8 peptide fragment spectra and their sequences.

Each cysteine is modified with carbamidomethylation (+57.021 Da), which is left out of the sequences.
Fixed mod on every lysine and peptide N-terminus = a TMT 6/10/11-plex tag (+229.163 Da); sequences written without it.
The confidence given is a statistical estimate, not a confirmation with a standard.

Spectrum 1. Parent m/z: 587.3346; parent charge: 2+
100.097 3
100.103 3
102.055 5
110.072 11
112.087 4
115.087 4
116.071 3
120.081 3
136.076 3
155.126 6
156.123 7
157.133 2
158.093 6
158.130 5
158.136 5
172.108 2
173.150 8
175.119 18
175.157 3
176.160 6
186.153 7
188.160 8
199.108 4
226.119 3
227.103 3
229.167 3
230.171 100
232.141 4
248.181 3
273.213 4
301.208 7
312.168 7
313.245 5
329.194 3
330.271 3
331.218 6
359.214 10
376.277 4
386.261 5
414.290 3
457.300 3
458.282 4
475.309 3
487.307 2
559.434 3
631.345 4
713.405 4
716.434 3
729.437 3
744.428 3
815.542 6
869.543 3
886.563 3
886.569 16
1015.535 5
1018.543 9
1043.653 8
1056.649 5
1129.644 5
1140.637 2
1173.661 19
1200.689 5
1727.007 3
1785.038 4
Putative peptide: AICGLTPGR - 0.90
Peaks accounted for:
100.097 3 ?
100.103 3 ?
102.055 5 ?
110.072 11 ?
112.087 4 immonium R-NH3
115.087 4 ?
116.071 3 ?
120.081 3 ?
136.076 3 ?
155.126 6 ?
156.123 7 ?
157.133 2 ?
158.093 6 y1-NH3
158.130 5 ?
158.136 5 ?
172.108 2 ?
173.150 8 ?
175.119 18 y1
175.157 3 ?
176.160 6 ?
186.153 7 ?
188.160 8 ?
199.108 4 ?
226.119 3 ?
227.103 3 ?
229.167 3 ?
230.171 100 cleaved tag
232.141 4 y2
248.181 3 ?
273.213 4 a1
301.208 7 b1
312.168 7 y3-NH3
313.245 5 ?
329.194 3 y3
330.271 3 ?
331.218 6 ?
359.214 10 ?
376.277 4 ?
386.261 5 ?
414.290 3 b2
457.300 3 ?
458.282 4 ?
475.309 3 ?
487.307 2 ?
559.434 3 ?
631.345 4 b4
713.405 4 ?
716.434 3 a5
729.437 3 ?
744.428 3 b5
815.542 6 ?
869.543 3 ?
886.563 3 ?
886.569 16 ?
1015.535 5 ?
1018.543 9 ?
1043.653 8 ?
1056.649 5 ?
1129.644 5 ?
1140.637 2 ?
1173.661 19 prec
1200.689 5 ?
1727.007 3 ?
1785.038 4 ?

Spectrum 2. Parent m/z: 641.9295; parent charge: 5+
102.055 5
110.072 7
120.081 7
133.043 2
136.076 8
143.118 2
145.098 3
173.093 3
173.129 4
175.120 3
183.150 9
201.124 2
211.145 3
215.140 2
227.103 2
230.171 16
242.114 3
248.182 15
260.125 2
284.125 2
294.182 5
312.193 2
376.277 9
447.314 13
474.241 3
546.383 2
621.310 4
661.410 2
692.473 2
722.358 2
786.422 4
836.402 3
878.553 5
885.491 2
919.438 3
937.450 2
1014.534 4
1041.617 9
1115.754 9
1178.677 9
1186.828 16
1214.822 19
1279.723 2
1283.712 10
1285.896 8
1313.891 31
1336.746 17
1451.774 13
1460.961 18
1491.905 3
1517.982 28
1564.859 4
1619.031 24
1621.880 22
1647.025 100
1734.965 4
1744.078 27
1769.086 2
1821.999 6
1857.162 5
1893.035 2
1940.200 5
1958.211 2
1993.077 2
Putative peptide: DEFTNTCPSDKEVEIAYSDVAK - 0.90
Peaks accounted for:
102.055 5 immonium E
110.072 7 ?
120.081 7 immonium F
133.043 2 immonium C(cam)
136.076 8 immonium Y
143.118 2 ?
145.098 3 ?
173.093 3 ?
173.129 4 ?
175.120 3 ?
183.150 9 ?
201.124 2 ?
211.145 3 ?
215.140 2 ?
227.103 2 ?
230.171 16 cleaved tag
242.114 3 ?
248.182 15 ?
260.125 2 ?
284.125 2 ?
294.182 5 ?
312.193 2 ?
376.277 9 y1
447.314 13 y2
474.241 3 b2
546.383 2 y3
621.310 4 b3
661.410 2 y4
692.473 2 ?
722.358 2 b4
786.422 4 ?
836.402 3 b5
878.553 5 ?
885.491 2 ?
919.438 3 b6-H2O
937.450 2 b6
1014.534 4 ?
1041.617 9 ?
1115.754 9 ?
1178.677 9 ?
1186.828 16 ?
1214.822 19 ?
1279.723 2 ?
1283.712 10 ?
1285.896 8 ?
1313.891 31 ?
1336.746 17 ?
1451.774 13 ?
1460.961 18 ?
1491.905 3 ?
1517.982 28 ?
1564.859 4 ?
1619.031 24 ?
1621.880 22 ?
1647.025 100 ?
1734.965 4 ?
1744.078 27 ?
1769.086 2 ?
1821.999 6 ?
1857.162 5 ?
1893.035 2 ?
1940.200 5 ?
1958.211 2 ?
1993.077 2 ?

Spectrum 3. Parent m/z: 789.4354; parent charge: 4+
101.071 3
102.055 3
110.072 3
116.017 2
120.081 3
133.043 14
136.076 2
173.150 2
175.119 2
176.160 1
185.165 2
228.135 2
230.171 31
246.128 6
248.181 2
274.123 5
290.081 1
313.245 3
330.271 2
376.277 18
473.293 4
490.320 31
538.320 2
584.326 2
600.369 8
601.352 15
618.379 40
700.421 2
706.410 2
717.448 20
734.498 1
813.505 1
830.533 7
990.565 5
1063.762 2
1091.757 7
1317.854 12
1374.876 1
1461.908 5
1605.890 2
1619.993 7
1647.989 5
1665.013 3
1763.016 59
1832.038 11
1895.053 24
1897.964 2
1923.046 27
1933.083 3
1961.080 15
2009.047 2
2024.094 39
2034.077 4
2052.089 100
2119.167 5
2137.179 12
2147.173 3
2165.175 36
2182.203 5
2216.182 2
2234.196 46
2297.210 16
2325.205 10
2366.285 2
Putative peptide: FKKPEGSWDCELCLVQNK - 0.99
Peaks accounted for:
101.071 3 immonium Q
102.055 3 immonium E
110.072 3 ?
116.017 2 ?
120.081 3 immonium F
133.043 14 immonium C(cam)
136.076 2 ?
173.150 2 ?
175.119 2 ?
176.160 1 ?
185.165 2 ?
228.135 2 internal VQ
230.171 31 cleaved tag
246.128 6 internal LC-CO
248.181 2 ?
274.123 5 internal LC
290.081 1 internal CE
313.245 3 ?
330.271 2 ?
376.277 18 y1
473.293 4 y2-NH3
490.320 31 y2
538.320 2 ?
584.326 2 ?
600.369 8 y3-H2O
601.352 15 y3-NH3
618.379 40 y3
700.421 2 y4-NH3
706.410 2 ?
717.448 20 y4
734.498 1 b2
813.505 1 y5-NH3
830.533 7 y5
990.565 5 y6
1063.762 2 a3
1091.757 7 b3
1317.854 12 b5
1374.876 1 b6
1461.908 5 b7
1605.890 2 ?
1619.993 7 a8
1647.989 5 b8
1665.013 3 ?
1763.016 59 b9
1832.038 11 ?
1895.053 24 a10
1897.964 2 ?
1923.046 27 b10
1933.083 3 ?
1961.080 15 ?
2009.047 2 ?
2024.094 39 a11
2034.077 4 b11-H2O
2052.089 100 b11
2119.167 5 ?
2137.179 12 a12
2147.173 3 b12-H2O
2165.175 36 b12
2182.203 5 ?
2216.182 2 ?
2234.196 46 ?
2297.210 16 a13
2325.205 10 b13
2366.285 2 ?

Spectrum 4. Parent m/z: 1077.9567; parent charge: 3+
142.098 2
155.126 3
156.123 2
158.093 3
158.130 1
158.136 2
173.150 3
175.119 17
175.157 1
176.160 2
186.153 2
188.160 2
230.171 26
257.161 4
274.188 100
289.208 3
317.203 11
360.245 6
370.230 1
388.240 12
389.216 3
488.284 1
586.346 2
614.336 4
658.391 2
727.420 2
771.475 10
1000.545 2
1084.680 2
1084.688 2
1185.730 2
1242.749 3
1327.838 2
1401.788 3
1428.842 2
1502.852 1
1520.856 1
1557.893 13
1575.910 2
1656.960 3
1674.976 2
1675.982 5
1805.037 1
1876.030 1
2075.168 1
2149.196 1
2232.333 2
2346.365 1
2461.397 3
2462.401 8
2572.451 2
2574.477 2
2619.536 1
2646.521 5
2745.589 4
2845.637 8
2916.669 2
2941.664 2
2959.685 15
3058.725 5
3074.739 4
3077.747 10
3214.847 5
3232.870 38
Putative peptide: SAPELKTGISDVFAKNDLAVVDVR - 0.99
Peaks accounted for:
142.098 2 ?
155.126 3 ?
156.123 2 ?
158.093 3 y1-NH3
158.130 1 ?
158.136 2 ?
173.150 3 ?
175.119 17 y1
175.157 1 ?
176.160 2 ?
186.153 2 ?
188.160 2 ?
230.171 26 cleaved tag
257.161 4 y2-NH3
274.188 100 y2
289.208 3 a1
317.203 11 b1
360.245 6 a2
370.230 1 b2-H2O
388.240 12 b2
389.216 3 y3
488.284 1 y4
586.346 2 a4
614.336 4 b4
658.391 2 y6
727.420 2 b5
771.475 10 y7
1000.545 2 y9
1084.680 2 b6
1084.688 2 ?
1185.730 2 b7
1242.749 3 b8
1327.838 2 ?
1401.788 3 ?
1428.842 2 y11
1502.852 1 ?
1520.856 1 b23-NH3^2+
1557.893 13 b11
1575.910 2 y12
1656.960 3 b12
1674.976 2 y13
1675.982 5 ?
1805.037 1 ?
1876.030 1 ?
2075.168 1 ?
2149.196 1 ?
2232.333 2 b15
2346.365 1 b16
2461.397 3 b17
2462.401 8 ?
2572.451 2 ?
2574.477 2 b18
2619.536 1 ?
2646.521 5 ?
2745.589 4 ?
2845.637 8 ?
2916.669 2 ?
2941.664 2 b22-NH3
2959.685 15 ?
3058.725 5 ?
3074.739 4 ?
3077.747 10 ?
3214.847 5 ?
3232.870 38 ?

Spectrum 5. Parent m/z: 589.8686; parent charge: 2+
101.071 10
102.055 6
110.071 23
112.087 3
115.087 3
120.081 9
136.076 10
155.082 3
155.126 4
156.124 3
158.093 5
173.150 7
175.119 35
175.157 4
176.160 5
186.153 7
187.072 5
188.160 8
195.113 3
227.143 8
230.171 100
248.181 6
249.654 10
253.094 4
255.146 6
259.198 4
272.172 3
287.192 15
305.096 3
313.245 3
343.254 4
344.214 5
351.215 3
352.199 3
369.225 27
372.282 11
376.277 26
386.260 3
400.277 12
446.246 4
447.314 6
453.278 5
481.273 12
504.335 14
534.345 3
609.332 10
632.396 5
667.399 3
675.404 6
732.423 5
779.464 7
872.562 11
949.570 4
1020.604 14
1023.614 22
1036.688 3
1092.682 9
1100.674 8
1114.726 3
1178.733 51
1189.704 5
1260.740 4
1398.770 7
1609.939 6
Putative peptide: GIFQGAK - 0.99
Peaks accounted for:
101.071 10 immonium Q
102.055 6 ?
110.071 23 ?
112.087 3 ?
115.087 3 ?
120.081 9 immonium F
136.076 10 ?
155.082 3 ?
155.126 4 ?
156.124 3 ?
158.093 5 ?
173.150 7 ?
175.119 35 ?
175.157 4 ?
176.160 5 ?
186.153 7 ?
187.072 5 ?
188.160 8 ?
195.113 3 ?
227.143 8 ?
230.171 100 cleaved tag
248.181 6 ?
249.654 10 ?
253.094 4 ?
255.146 6 ?
259.198 4 a1
272.172 3 ?
287.192 15 b1
305.096 3 ?
313.245 3 ?
343.254 4 ?
344.214 5 ?
351.215 3 ?
352.199 3 ?
369.225 27 ?
372.282 11 a2
376.277 26 y1
386.260 3 ?
400.277 12 b2
446.246 4 ?
447.314 6 y2
453.278 5 ?
481.273 12 ?
504.335 14 y3
534.345 3 ?
609.332 10 ?
632.396 5 y4
667.399 3 ?
675.404 6 b4
732.423 5 b5
779.464 7 y5
872.562 11 ?
949.570 4 ?
1020.604 14 ?
1023.614 22 ?
1036.688 3 ?
1092.682 9 ?
1100.674 8 ?
1114.726 3 ?
1178.733 51 prec
1189.704 5 ?
1260.740 4 ?
1398.770 7 ?
1609.939 6 ?

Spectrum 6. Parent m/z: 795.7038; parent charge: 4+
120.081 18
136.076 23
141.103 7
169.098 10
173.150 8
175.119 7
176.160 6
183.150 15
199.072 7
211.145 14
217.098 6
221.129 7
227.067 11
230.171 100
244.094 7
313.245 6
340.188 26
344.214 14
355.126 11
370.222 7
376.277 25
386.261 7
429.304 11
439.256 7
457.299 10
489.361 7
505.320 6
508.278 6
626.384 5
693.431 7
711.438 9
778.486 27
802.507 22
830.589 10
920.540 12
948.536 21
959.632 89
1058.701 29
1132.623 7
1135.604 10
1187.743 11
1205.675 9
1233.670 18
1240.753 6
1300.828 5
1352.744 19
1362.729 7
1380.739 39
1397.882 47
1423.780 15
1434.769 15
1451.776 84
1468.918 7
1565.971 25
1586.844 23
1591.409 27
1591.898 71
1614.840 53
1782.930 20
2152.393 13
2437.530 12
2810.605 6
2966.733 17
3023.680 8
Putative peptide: SNCKPSTFAYPAPLEVPKEK - 0.98
Peaks accounted for:
120.081 18 immonium F
136.076 23 immonium Y
141.103 7 internal PA-CO
169.098 10 internal PA
173.150 8 ?
175.119 7 ?
176.160 6 ?
183.150 15 internal PL-CO
199.072 7 ?
211.145 14 internal PL
217.098 6 ?
221.129 7 ?
227.067 11 ?
230.171 100 cleaved tag
244.094 7 ?
313.245 6 ?
340.188 26 internal PLE
344.214 14 ?
355.126 11 ?
370.222 7 ?
376.277 25 y1
386.261 7 ?
429.304 11 ?
439.256 7 internal PLEV
457.299 10 ?
489.361 7 ?
505.320 6 y2
508.278 6 internal PAPLE
626.384 5 ?
693.431 7 ?
711.438 9 ?
778.486 27 ?
802.507 22 ?
830.589 10 ?
920.540 12 a4
948.536 21 b4
959.632 89 y4
1058.701 29 y5
1132.623 7 b6
1135.604 10 ?
1187.743 11 y6
1205.675 9 a7
1233.670 18 b7
1240.753 6 ?
1300.828 5 y7
1352.744 19 a8
1362.729 7 b8-H2O
1380.739 39 b8
1397.882 47 y8
1423.780 15 a9
1434.769 15 ?
1451.776 84 b9
1468.918 7 y9
1565.971 25 y10
1586.844 23 a10
1591.409 27 ?
1591.898 71 ?
1614.840 53 b10
1782.930 20 b12
2152.393 13 ?
2437.530 12 ?
2810.605 6 ?
2966.733 17 ?
3023.680 8 ?

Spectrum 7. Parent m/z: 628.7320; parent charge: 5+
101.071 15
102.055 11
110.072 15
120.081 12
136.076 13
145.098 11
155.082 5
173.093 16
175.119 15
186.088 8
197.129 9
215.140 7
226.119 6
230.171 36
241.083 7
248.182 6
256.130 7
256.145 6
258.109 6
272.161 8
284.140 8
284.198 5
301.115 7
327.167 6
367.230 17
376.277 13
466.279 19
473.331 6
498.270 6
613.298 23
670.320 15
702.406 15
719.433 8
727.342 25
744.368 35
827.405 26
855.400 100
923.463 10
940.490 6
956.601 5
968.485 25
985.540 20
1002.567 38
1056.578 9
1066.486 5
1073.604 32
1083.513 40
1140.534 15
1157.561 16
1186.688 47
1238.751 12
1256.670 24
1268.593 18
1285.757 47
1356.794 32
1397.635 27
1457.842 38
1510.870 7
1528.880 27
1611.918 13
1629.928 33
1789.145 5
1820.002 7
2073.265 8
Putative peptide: HMDGGQIDGQEITATAVLAPWPRPPPR - 0.99
Peaks accounted for:
101.071 15 immonium Q
102.055 11 immonium E
110.072 15 immonium H
120.081 12 ?
136.076 13 ?
145.098 11 internal TA-CO
155.082 5 internal TA-H2O
173.093 16 internal TA
175.119 15 y1
186.088 8 internal GQ
197.129 9 internal IT-H2O
215.140 7 internal IT
226.119 6 ?
230.171 36 cleaved tag
241.083 7 ?
248.182 6 ?
256.130 7 ?
256.145 6 internal PW-CO
258.109 6 internal QE
272.161 8 internal TAV
284.140 8 internal PW
284.198 5 internal AVL
301.115 7 internal DGQ
327.167 6 ?
367.230 17 b1
376.277 13 ?
466.279 19 y4
473.331 6 ?
498.270 6 b2
613.298 23 b3
670.320 15 b4
702.406 15 y6-NH3
719.433 8 y6
727.342 25 b5
744.368 35 ?
827.405 26 a6
855.400 100 b6
923.463 10 ?
940.490 6 a7
956.601 5 ?
968.485 25 b7
985.540 20 y8-NH3
1002.567 38 y8
1056.578 9 y9-NH3
1066.486 5 b8-NH3
1073.604 32 y9
1083.513 40 b8
1140.534 15 b9
1157.561 16 ?
1186.688 47 y10
1238.751 12 ?
1256.670 24 ?
1268.593 18 b10
1285.757 47 y11
1356.794 32 y12
1397.635 27 b11
1457.842 38 y13
1510.870 7 y14-H2O
1528.880 27 y14
1611.918 13 y15-H2O
1629.928 33 y15
1789.145 5 ?
1820.002 7 ?
2073.265 8 ?

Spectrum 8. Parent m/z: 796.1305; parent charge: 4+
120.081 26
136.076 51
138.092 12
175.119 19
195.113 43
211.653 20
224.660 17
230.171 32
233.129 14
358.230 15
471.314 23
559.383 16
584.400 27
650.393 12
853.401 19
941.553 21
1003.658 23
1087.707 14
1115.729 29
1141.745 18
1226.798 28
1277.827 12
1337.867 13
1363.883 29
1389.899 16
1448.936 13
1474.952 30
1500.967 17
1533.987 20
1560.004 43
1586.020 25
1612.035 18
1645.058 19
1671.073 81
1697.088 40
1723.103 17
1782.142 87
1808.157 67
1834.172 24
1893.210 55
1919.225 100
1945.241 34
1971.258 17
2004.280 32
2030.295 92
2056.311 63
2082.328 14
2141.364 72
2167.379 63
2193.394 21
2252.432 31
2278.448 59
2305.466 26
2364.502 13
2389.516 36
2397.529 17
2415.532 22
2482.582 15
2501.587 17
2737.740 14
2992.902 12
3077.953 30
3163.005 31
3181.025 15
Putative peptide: QLIIEDPYYGNDSDFETVYQQCVR - 0.90
Peaks accounted for:
120.081 26 immonium F
136.076 51 immonium Y
138.092 12 ?
175.119 19 y1
195.113 43 ?
211.653 20 ?
224.660 17 ?
230.171 32 cleaved tag
233.129 14 ?
358.230 15 b1
471.314 23 b2
559.383 16 ?
584.400 27 b3
650.393 12 ?
853.401 19 y6
941.553 21 b6
1003.658 23 ?
1087.707 14 ?
1115.729 29 ?
1141.745 18 ?
1226.798 28 ?
1277.827 12 ?
1337.867 13 ?
1363.883 29 ?
1389.899 16 ?
1448.936 13 ?
1474.952 30 ?
1500.967 17 ?
1533.987 20 ?
1560.004 43 ?
1586.020 25 ?
1612.035 18 ?
1645.058 19 ?
1671.073 81 ?
1697.088 40 ?
1723.103 17 ?
1782.142 87 ?
1808.157 67 ?
1834.172 24 ?
1893.210 55 ?
1919.225 100 ?
1945.241 34 ?
1971.258 17 ?
2004.280 32 ?
2030.295 92 ?
2056.311 63 ?
2082.328 14 ?
2141.364 72 ?
2167.379 63 ?
2193.394 21 ?
2252.432 31 ?
2278.448 59 ?
2305.466 26 ?
2364.502 13 ?
2389.516 36 ?
2397.529 17 ?
2415.532 22 ?
2482.582 15 ?
2501.587 17 ?
2737.740 14 ?
2992.902 12 ?
3077.953 30 ?
3163.005 31 ?
3181.025 15 ?

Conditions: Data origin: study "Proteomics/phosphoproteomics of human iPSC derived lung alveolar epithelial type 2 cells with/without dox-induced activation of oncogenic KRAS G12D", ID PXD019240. Organism of origin: Homo sapiens. Protein digestion was performed with trypsin. Instrument for these spectra: Q Exactive HF-X. Processing: isotope clusters collapsed and converted to charge 1; other peaks left as measured.